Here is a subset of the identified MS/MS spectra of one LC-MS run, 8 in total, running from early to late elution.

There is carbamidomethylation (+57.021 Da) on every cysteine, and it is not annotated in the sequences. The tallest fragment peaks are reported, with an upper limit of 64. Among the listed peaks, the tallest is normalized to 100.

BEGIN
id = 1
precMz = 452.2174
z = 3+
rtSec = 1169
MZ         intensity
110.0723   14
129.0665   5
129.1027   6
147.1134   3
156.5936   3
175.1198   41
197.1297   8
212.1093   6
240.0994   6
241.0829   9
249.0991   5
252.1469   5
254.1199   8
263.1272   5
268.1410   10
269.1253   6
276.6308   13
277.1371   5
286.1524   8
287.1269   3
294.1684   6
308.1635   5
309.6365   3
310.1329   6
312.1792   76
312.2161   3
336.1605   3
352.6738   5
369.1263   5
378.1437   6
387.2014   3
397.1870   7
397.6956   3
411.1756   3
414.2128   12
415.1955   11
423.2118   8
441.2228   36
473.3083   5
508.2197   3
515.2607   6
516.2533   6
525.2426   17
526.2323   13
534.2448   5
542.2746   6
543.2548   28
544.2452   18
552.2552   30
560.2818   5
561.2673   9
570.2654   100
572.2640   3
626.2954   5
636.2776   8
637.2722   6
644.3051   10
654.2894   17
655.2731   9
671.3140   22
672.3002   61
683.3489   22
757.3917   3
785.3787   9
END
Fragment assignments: 175.1198 y1 | 312.1792 y2 | 156.5936 y2^2 | 441.2228 y3 | 570.2654 y4 | 683.3489 y5 | 286.1524 b2 | 415.1955 b3 | 543.2548 b4 | 672.3002 b5 | 785.3787 b6 | 294.1684 y2-H2O | 423.2118 y3-H2O | 212.1093 y3-H2O^2 | 552.2552 y4-H2O | 276.6308 y4-H2O^2 | 397.6956 y6-H2O^2 | 268.1410 b2-H2O | 269.1253 b2-NH3 | 397.1870 b3-H2O | 525.2426 b4-H2O | 526.2323 b4-NH3 | 263.1272 b4-H2O^2 | 654.2894 b5-H2O | 655.2731 b5-NH3 | 387.2014 a3 | 515.2607 a4 | 644.3051 a5 | 757.3917 a6 | 414.2128 int REQ | 110.0723 imm. H
Peptide candidates:
#1 EREQQ[Deamidated]IEEHR [85%]
#2 EREQ[Deamidated]QIEEHR [10%]
Elemental formula: C54H87N19O22
Species: Homo sapiens

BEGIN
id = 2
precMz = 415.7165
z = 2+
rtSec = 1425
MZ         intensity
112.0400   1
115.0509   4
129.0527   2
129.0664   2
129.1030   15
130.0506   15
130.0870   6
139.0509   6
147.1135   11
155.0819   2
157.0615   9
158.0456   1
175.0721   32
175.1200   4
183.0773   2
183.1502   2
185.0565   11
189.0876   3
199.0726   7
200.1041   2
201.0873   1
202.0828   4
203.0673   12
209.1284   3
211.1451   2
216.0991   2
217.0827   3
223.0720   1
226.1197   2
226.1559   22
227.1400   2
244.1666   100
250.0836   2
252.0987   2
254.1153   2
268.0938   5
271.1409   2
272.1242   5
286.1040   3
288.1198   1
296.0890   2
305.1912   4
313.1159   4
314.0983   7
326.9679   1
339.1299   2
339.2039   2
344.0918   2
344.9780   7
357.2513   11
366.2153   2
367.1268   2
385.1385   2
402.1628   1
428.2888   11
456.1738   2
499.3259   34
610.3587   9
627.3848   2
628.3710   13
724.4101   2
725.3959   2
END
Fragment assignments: 147.1135 y1 | 244.1666 y2 | 357.2513 y3 | 428.2888 y4 | 499.3259 y5 | 628.3710 y6 | 203.0673 b2 | 129.1030 y1-H2O | 130.0870 y1-NH3 | 226.1559 y2-H2O | 227.1400 y2-NH3 | 185.0565 b2-H2O | 314.0983 b3-H2O | 385.1385 b4-H2O | 456.1738 b5-H2O | 175.0721 a2 | 183.1502 int LP-CO | 189.0876 int SQ[Deamidated]-CO | 199.0726 int SQ[Deamidated]-H2O | 201.0873 int Q[Deamidated]A | 211.1451 int LP | 217.0827 int SQ[Deamidated] | 272.1242 int Q[Deamidated]AA | 288.1198 int SQ[Deamidated]A
Peptide candidates:
#1 DSQ[Deamidated]AALPK [95%]
Elemental formula: C35H59N9O14
Species: Homo sapiens

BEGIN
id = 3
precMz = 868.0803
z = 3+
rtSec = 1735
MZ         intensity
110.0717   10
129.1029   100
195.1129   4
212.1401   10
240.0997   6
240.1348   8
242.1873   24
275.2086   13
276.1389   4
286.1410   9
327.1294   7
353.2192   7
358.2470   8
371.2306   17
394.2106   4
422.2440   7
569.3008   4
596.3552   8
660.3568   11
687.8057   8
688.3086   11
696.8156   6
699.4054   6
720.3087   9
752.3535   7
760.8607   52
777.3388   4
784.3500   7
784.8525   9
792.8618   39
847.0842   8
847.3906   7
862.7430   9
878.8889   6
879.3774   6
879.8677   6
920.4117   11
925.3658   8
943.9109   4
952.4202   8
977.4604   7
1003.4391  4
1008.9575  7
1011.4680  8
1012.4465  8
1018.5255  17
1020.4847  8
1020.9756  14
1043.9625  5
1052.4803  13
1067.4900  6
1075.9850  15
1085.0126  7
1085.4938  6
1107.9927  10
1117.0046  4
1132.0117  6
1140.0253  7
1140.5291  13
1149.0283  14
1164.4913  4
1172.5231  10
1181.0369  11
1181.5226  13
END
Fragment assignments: 275.2086 y2 | 422.2440 y3 | 660.3568 y5 | 792.8618 y12^2 | 878.8889 y14^2 | 952.4202 y15^2 | 1008.9575 y16^2 | 1052.4803 y17^2 | 1181.0369 y19^2 | 242.1873 b2 | 371.2306 b3 | 699.4054 b6 | 1018.5255 b9 | 129.1029 y1-H2O | 358.2470 y3-CH4SO | 596.3552 y5-CH4SO | 760.8607 y12-CH4SO^2 | 784.3500 y12-NH3^2 | 943.9109 y15-NH3^2 | 1020.4847 y17-CH4SO^2 | 1043.9625 y17-NH3^2 | 1107.9927 y18-NH3^2 | 1149.0283 y19-CH4SO^2 | 1172.5231 y19-NH3^2 | 353.2192 b3-H2O | 569.3008 b5-NH3 | 110.0717 imm. H | 784.8525 y12-NH3^2 isotope
Peptide candidates:
#1 LKEQSIFGDHRDEEEETHM[Oxidation]KK [99%]
Elemental formula: C109H172N32O40S
Species: Homo sapiens

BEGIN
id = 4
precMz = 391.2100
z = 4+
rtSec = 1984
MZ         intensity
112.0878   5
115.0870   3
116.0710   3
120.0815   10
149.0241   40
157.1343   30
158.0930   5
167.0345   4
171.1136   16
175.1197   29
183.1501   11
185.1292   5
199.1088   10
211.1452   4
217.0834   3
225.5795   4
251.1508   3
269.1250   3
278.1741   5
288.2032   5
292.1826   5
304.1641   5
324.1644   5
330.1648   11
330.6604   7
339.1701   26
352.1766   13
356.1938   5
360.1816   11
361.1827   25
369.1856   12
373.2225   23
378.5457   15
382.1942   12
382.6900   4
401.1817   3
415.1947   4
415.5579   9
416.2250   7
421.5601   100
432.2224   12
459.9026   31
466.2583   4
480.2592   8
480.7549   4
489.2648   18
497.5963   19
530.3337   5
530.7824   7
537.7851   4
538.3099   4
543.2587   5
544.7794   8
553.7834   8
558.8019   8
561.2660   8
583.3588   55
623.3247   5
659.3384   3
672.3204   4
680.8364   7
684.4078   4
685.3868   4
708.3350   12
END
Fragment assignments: 175.1197 y1 | 304.1641 y2 | 432.2224 y3 | 561.2660 y4 | 708.3350 y5 | 489.2648 y7^2 | 378.5457 y8^3 | 421.5601 y9^3 | 459.9026 y10^3 | 497.5963 y11^3 | 185.1292 b2 | 158.0930 y1-NH3 | 415.1947 y3-NH3 | 543.2587 y4-H2O | 480.2592 y7-H2O^2 | 480.7549 y7-NH3^2 | 558.8019 y8-NH3^2 | 623.3247 y9-NH3^2 | 680.8364 y10-NH3^2 | 157.1343 a2 | 401.1817 int DER | 112.0878 imm. R-NH3 | 120.0815 imm. F
Peptide candidates:
#1 ALDERLRFEQER [99%]
Elemental formula: C66H108N22O22
Species: Homo sapiens

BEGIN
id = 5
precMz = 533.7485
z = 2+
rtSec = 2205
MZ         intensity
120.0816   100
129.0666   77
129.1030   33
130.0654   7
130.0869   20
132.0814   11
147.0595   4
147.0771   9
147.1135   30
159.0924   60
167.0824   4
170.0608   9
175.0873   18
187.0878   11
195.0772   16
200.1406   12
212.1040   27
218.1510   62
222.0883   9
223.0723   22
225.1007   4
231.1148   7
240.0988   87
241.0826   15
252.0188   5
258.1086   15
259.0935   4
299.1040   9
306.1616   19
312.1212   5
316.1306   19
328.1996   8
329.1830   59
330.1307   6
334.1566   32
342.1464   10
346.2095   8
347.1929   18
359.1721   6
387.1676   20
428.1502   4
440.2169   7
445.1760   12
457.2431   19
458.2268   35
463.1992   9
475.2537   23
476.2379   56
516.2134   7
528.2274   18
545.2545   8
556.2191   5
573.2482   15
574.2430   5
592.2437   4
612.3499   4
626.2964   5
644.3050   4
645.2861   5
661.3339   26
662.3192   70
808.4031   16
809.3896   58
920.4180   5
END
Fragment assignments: 147.1135 y1 | 218.1510 y2 | 347.1929 y3 | 476.2379 y4 | 662.3192 y5 | 809.3896 y6 | 258.1086 b2 | 129.1030 y1-H2O | 130.0869 y1-NH3 | 200.1406 y2-H2O | 329.1830 y3-H2O | 458.2268 y4-H2O | 644.3050 y5-H2O | 645.2861 y5-NH3 | 920.4180 y7-NH3 | 240.0988 b2-H2O | 241.0826 b2-NH3 | 387.1676 b3-H2O | 573.2482 b4-H2O | 259.0935 int EQ[Deamidated] | 306.1616 int FW-CO | 312.1212 int EQ[Deamidated]A-H2O | 316.1306 int WE | 330.1307 int EQ[Deamidated]A | 334.1566 int FW | 445.1760 int WEQ[Deamidated] | 463.1992 int FWE | 516.2134 int WEQ[Deamidated]A | 592.2437 int FWEQ[Deamidated] | 120.0816 imm. F | 159.0924 imm. W
Peptide candidates:
#1 EQFWEQ[Deamidated]AK [99%]
Elemental formula: C49H67N11O16
Species: Homo sapiens

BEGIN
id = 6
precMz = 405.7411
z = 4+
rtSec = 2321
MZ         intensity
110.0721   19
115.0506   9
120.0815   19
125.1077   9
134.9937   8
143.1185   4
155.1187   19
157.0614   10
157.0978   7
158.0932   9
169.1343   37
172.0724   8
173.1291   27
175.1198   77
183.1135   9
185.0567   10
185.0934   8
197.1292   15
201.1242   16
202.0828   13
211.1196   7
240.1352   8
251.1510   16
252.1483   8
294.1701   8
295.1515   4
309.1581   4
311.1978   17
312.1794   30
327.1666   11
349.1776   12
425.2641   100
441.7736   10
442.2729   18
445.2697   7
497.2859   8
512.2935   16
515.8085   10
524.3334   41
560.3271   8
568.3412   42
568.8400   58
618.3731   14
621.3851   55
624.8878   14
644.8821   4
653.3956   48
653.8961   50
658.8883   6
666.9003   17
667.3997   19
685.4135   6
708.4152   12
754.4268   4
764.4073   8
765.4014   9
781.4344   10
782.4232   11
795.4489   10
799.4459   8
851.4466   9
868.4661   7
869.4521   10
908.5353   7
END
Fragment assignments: 175.1198 y1 | 312.1794 y2 | 425.2641 y3 | 524.3334 y4 | 621.3851 y5 | 311.1978 y5^2 | 708.4152 y6 | 795.4489 y7 | 908.5353 y8 | 568.3412 y10^2 | 624.8878 y11^2 | 653.3956 y12^2 | 201.1242 b2 | 158.0932 y1-NH3 | 294.1701 y2-H2O | 295.1515 y2-NH3 | 644.8821 y12-NH3^2 | 183.1135 b2-H2O | 173.1291 a2 | 157.0978 int SP-CO | 169.1343 int PV-CO | 172.0724 int NG | 185.0934 int SP | 197.1292 int PV | 202.0828 int SN | 251.1510 int LH | 110.0721 imm. H | 568.8400 y10^2 isotope | 653.8961 y12^2 isotope
Peptide candidates:
#1 LSNGLARLSSPVLHR [99%]
Elemental formula: C70H122N24O20
Species: Homo sapiens

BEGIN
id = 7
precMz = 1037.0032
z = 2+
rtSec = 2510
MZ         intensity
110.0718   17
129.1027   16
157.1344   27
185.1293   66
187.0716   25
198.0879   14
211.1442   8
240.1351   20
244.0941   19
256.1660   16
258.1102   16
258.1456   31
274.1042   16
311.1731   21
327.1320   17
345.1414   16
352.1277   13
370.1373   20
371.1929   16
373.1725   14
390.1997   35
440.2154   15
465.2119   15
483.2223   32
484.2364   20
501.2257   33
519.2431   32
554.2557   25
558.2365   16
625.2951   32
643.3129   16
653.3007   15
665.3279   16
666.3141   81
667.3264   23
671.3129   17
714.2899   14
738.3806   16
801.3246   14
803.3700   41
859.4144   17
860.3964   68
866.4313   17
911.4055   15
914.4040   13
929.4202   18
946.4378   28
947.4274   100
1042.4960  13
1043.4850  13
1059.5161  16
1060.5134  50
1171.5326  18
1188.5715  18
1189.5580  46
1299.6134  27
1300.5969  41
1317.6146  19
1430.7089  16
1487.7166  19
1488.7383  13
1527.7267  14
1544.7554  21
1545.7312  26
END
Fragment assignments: 390.1997 y3 | 519.2431 y4 | 666.3141 y5 | 803.3700 y6 | 860.3964 y7 | 947.4274 y8 | 1060.5134 y9 | 1189.5580 y10 | 1317.6146 y11 | 1430.7089 y12 | 1487.7166 y13 | 1544.7554 y14 | 185.1293 b2 | 256.1660 b3 | 643.3129 b8 | 129.1027 y1-H2O | 258.1456 y2-H2O | 373.1725 y3-NH3 | 501.2257 y4-H2O | 929.4202 y8-H2O | 1042.4960 y9-H2O | 1043.4850 y9-NH3 | 1171.5326 y10-H2O | 1299.6134 y11-H2O | 1300.5969 y11-NH3 | 1527.7267 y14-NH3 | 625.2951 b8-H2O | 738.3806 b9-H2O | 866.4313 b10-H2O | 157.1344 a2 | 187.0716 int GE | 244.0941 int EN | 258.1102 int QE | 274.1042 int SGE | 345.1414 int ASGE | 371.1929 int LQE | 110.0718 imm. H
Peptide candidates:
#1 LAASGEGGLQELSGHFENQ[Deamidated]K [90%]
#2 LAASGEGGLQELSGHFEN[Deamidated]QK [10%]
Elemental formula: C88H137N25O33
Species: Homo sapiens

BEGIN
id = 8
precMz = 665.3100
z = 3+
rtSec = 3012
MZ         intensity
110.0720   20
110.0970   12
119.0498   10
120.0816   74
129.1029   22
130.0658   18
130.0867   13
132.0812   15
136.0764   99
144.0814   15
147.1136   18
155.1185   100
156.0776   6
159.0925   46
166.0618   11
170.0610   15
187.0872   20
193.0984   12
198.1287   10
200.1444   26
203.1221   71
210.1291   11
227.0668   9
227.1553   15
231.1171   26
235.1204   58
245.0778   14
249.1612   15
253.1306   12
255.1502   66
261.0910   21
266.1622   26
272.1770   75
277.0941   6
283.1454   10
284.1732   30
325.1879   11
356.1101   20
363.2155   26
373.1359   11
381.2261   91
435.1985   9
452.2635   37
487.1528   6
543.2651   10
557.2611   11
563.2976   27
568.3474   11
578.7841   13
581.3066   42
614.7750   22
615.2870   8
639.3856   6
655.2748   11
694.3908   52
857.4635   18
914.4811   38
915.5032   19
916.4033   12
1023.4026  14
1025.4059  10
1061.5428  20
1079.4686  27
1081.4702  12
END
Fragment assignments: 147.1136 y1 | 284.1732 y2 | 381.2261 y3 | 452.2635 y4 | 581.3066 y5 | 694.3908 y6 | 857.4635 y7 | 914.4811 y8 | 1061.5428 y9 | 543.2651 b4 | 129.1029 y1-H2O | 130.0867 y1-NH3 | 266.1622 y2-H2O | 363.2155 y3-H2O | 563.2976 y5-H2O | 655.2748 b5-NH3 | 272.1770 a2 | 227.0668 int DE-H2O | 235.1204 int PH | 245.0778 int DE | 261.0910 int EM | 373.1359 int QDE | 435.1985 int EAPH | 110.0720 imm. H | 120.0816 imm. F | 136.0764 imm. Y | 159.0925 imm. W
Peptide candidates:
#1 WIQDEMEFGYIEAPHK as its M+1 isotope [85%]
Elemental formula: C92H129N21O27S
Species: Homo sapiens

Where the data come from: Sample species: Homo sapiens. Digest: trypsin. Ion dissociation was performed by HCD.